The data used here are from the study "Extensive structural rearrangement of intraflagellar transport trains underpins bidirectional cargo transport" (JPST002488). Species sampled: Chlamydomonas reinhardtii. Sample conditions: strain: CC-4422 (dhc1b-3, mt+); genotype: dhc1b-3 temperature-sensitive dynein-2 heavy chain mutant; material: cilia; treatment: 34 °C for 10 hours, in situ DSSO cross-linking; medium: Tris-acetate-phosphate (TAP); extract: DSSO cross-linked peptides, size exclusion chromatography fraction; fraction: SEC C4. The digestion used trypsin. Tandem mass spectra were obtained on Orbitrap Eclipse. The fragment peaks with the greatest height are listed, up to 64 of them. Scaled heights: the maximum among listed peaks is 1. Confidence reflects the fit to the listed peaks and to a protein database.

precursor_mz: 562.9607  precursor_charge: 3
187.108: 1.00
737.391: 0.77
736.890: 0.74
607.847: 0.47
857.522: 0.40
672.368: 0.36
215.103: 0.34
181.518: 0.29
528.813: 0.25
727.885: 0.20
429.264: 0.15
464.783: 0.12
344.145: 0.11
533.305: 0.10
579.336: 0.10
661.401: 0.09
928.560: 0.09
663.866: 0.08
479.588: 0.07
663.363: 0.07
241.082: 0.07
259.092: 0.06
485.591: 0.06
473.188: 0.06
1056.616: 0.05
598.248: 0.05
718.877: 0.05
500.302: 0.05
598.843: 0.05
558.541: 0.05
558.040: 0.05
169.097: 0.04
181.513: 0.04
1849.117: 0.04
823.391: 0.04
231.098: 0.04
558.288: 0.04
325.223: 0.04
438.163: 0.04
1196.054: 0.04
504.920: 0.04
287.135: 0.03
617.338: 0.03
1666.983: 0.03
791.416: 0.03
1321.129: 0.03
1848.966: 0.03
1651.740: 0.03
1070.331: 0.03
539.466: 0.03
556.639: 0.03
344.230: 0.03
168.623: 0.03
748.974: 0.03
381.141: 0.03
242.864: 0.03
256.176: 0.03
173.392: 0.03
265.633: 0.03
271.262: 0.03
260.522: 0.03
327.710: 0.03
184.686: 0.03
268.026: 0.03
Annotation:
a2 187.108
y15^2 M+1 737.391
y15^2 736.890
y13^2 607.847
y8 857.522
y14^2 672.368
b2 215.103
y11^2 528.813
y15-H2O^2 727.885
y8^2 429.264
y9^2 464.783
b3 344.145
y5 533.305
y12^2 579.336
y6 661.401
y9 928.560
y14-H2O^2 M+1 663.866
y14-H2O^2 663.363
int(EE-H2O) 241.082
int(EE) 259.092
b4 473.188
y11 1056.616
y10^2 500.302
y13-H2O^2 598.843
int(AP) 169.097
int(EE-CO) 231.098
int(PVK) 325.223
int(GTGA) 287.135
Putative peptide: DVEEGTGAAPVKGSTIR
Confidence: very high, 99%
Formula: C70H119N21O27
Monoisotopic mass: 1685.8584 Da
Precursor error: +1.1 ppm
Bonds covered: 10 of 16
Organism: Chlamydomonas reinhardtii
Measured neutral mass: 1685.860 Da
Residues the ladder does not order: D1-V2, P10-V11, G13-R17